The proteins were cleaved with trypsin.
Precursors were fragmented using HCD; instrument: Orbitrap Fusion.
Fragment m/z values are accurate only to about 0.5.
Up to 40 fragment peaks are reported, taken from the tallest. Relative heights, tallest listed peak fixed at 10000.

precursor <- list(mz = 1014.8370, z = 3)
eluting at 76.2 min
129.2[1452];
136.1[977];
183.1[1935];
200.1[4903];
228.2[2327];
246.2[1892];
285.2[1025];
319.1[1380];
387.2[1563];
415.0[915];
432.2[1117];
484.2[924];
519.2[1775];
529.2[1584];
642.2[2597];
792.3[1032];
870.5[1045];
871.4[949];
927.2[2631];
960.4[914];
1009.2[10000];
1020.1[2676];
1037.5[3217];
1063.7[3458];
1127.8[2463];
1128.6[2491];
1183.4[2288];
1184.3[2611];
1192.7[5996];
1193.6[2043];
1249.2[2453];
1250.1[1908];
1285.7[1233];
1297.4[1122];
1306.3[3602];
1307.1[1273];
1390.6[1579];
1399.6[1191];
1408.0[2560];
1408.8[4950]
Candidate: QVGFNLEESGELVNLFNDPQRHSADVK (confident, 99%)
Formula: C132H204N38O45; Mass error: +1.6 ppm; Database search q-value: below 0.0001; Precursor neutral mass: 3041.489 Da
Peak labels:
129.2 y1-H2O
200.1 a2
228.2 b2 or y2-H2O
246.2 y2
285.2 b3
415.0 b4-NH3 or y4-NH3
432.2 y4 or b4
519.2 y5
529.2 b5-NH3
642.2 b6-NH3
870.5 y15²⁺
927.2 y16²⁺
1009.2 prec-H2O³⁺
1020.1 y18²⁺
1037.5 y9
1063.7 y19²⁺
1127.8 y20²⁺
1192.7 y21²⁺
1249.2 y22²⁺
1285.7 b12-H2O
1306.3 y23²⁺ or b23²⁺
1408.0 y25²⁺